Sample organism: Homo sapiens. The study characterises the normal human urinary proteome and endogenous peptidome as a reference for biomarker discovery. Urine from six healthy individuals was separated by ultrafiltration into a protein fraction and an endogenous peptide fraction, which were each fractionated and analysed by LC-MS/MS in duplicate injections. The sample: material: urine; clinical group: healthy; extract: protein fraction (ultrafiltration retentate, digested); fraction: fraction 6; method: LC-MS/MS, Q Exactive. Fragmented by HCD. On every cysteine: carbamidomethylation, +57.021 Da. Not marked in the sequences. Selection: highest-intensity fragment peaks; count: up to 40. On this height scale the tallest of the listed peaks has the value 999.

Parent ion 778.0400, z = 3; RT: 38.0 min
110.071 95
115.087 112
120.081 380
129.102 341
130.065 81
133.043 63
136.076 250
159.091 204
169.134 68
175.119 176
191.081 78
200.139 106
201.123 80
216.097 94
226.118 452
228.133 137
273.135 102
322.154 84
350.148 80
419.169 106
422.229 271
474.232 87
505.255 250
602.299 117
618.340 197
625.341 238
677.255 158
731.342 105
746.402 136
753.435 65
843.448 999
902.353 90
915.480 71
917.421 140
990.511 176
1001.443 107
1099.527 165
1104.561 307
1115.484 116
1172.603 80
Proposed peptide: DKEGSCPQVNINFPQLGLCR - probable
Mods: only the fixed ones
Formula: C98H158N30O32S2
Source protein: WAP four-disulfide core domain protein 2 (WFDC2, Q14508)
Protein positions: 75-94
Precursor neutral mass: 2331.098 Da
What each peak is: 120.081 (imm. F) | 133.043 (imm. C(cam)) | 175.119 (y1+) | 200.139 (internal-QV-CO) | 226.118 (b2-H2O+) | 228.133 (internal-QV) | 422.229 (y7++) | 505.255 (y4+) | 618.340 (y5+) | 677.255 (b6+) | 746.402 (y6+) | 843.448 (y7+) | 902.353 (b8+) | 990.511 (y8+) | 1001.443 (b9+) | 1104.561 (y9+) | 1115.484 (b10+)